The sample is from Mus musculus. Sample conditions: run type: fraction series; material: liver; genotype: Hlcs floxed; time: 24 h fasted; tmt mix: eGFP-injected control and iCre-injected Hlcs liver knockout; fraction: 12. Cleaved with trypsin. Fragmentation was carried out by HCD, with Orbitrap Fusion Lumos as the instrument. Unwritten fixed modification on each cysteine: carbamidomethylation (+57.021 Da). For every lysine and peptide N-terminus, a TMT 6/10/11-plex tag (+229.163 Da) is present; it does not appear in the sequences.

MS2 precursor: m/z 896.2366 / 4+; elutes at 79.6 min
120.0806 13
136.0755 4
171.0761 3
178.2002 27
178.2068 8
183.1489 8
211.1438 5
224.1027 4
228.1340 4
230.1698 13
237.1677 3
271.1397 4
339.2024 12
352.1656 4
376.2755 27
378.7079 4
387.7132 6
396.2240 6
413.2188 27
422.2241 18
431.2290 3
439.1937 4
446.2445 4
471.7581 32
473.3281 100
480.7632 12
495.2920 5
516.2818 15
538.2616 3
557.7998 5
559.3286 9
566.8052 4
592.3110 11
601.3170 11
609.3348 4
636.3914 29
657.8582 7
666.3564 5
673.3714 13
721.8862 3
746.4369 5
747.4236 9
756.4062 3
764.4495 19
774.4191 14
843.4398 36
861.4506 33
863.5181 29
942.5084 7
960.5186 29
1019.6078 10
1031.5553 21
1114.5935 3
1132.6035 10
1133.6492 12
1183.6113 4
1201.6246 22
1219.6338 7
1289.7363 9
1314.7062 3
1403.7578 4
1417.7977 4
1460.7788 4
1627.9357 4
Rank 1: DTLNTSVATSIAGFFAEPIQGVNGVVQYPK (prob. 0.99)
Calculated mass: 3580.9183 Da
Error: -0.3 ppm
Explained intensity: 72%
Bond coverage: 21 of 29
Protein: Alanine--glyoxylate aminotransferase 2, mitochondrial (Agxt2, Q3UEG6)
Location: 270-299
Neutral mass: 3580.917 Da
Ion assignments:
y1+ +K 376.2755
y2+ +P 473.3281
y2++ 237.1677
y3+ +Y 636.3914
y4+ +Q 764.4495
y5+ +V 863.5181
y7+ +GV 1019.6078
y8+ +N 1133.6492
y10+ +GV 1289.7363
y11+ +Q 1417.7977
y13+ +PI 1627.9357
b2+ +DT 446.2445
b3+ +L 559.3286
b4+ +N 673.3714
b5+ +T 774.4191
b6+ +S 861.4506
b7+ +V 960.5186
b8+ +A 1031.5553
b9+ +T 1132.6035
b10+ +S 1219.6338
b12+ +IA 1403.7578
b13+ +G 1460.7788
y4-H2O+ 746.4369
y4-NH3+ 747.4236
b5-H2O+ 756.4062
b6-H2O+ 843.4398
b7-H2O+ 942.5084
b9-H2O+ 1114.5935
b10-H2O+ 1201.6246
b11-H2O+ 1314.7062
internal PI-CO 183.1489
internal PI 211.1438
internal LN 228.1340
internal GVN 271.1397
internal PIQ 339.2024
internal GFF 352.1656
internal PIQG 396.2240
internal PIQGV 495.2920
internal PIQGVN 609.3348
immonium F 120.0806
immonium Y 136.0755
whole tag 230.1698